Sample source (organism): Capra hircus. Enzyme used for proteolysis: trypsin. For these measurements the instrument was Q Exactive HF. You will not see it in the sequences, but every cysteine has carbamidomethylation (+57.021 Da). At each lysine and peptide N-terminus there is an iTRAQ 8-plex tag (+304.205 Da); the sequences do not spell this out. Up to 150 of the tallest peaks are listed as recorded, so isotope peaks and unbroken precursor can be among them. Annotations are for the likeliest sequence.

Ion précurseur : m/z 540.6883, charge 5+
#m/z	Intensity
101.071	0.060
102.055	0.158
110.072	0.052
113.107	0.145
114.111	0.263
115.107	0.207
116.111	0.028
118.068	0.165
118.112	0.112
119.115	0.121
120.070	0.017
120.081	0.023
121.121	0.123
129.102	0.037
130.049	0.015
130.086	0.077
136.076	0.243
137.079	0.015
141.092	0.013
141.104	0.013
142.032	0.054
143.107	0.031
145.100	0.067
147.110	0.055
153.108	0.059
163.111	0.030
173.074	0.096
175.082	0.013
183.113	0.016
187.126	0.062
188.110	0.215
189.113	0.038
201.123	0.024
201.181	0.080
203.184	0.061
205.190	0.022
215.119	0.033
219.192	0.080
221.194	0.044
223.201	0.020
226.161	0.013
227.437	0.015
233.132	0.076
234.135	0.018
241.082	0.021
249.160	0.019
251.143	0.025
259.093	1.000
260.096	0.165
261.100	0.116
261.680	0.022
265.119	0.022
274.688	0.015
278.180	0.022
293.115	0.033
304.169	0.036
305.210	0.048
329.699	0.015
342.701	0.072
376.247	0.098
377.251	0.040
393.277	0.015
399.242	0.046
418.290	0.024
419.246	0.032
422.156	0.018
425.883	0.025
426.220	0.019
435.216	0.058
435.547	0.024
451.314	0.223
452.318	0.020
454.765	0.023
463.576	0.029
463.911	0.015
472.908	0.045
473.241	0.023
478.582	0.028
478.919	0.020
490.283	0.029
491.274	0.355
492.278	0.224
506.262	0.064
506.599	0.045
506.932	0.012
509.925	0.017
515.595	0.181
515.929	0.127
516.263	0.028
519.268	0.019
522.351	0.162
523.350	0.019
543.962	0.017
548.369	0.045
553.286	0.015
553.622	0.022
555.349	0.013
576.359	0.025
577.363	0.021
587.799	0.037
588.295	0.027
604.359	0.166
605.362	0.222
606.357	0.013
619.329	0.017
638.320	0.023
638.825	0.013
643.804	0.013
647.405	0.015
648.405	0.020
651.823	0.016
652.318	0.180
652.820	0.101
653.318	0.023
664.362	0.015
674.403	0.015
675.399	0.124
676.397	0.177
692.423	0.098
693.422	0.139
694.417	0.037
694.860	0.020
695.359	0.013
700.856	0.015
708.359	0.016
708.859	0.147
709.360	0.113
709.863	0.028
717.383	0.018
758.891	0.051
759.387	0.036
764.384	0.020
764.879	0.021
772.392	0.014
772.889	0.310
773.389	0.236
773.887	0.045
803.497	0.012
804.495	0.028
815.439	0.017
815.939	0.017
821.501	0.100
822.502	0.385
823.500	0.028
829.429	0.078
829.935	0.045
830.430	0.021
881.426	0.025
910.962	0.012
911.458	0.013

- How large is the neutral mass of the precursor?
  With 1.00728 as the proton mass, (m/z − 1.00728) × 5 = 2698.405 Da.

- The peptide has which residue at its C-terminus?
  Lysine, K.

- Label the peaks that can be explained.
  451.314 (y1), 226.161 (y1++), 522.351 (y2), 261.680 (y2++), 419.246 (b1), 490.283 (b2), 619.329 (b3), 881.426 (b5), 519.268 (b6++), 587.799 (b7++), 652.318 (b8++), 435.216 (b8+++), 708.859 (b9++), 472.908 (b9+++), 772.889 (b10++), 515.595 (b10+++), 829.429 (b11++), 553.286 (b11+++), 910.962 (b12++), 643.804 (b8-NH3++), 764.384 (b10-NH3++), 422.156 (int. YEE), 101.071 (imm Q), 102.055 (imm E), 110.072 (imm H), 136.076 (imm Y), 305.210 (cleaved tag), 113.107 (reporter), 114.111 (reporter), 115.107 (reporter), 116.111 (reporter), 118.112 (reporter), 119.115 (reporter), 121.121 (reporter), 137.079 (imm Y isotope), 435.547 (b8+++ isotope), 452.318 (y1 isotope), 473.241 (b9+++ isotope), 515.929 (b10+++ isotope), 516.263 (b10+++ 2nd isotope), 523.350 (y2 isotope), 553.622 (b11+++ isotope), 588.295 (b7++ isotope), 652.820 (b8++ isotope), 653.318 (b8++ 2nd isotope), 709.360 (b9++ isotope), 709.863 (b9++ 2nd isotope), 773.389 (b10++ isotope), 773.887 (b10++ 2nd isotope), 829.935 (b11++ isotope), 830.430 (b11++ 2nd isotope), 911.458 (b12++ isotope)

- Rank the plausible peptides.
  NAEFDRHEIQIYEEVAK (0.99)

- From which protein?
  Protein associated with LIN7 2, MAGUK p55 family member (PALS2, A0A452F838), residues 330 to 346 (other genes whose proteins hold it: 1).

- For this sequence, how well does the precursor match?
  The theoretical m/z is 540.6908, which gives an error of -4.6 ppm.

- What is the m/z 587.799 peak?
  The peak at m/z 587.799 is the ion b7++, which here means the first 7 residues (NAEFDRH), charge 2+.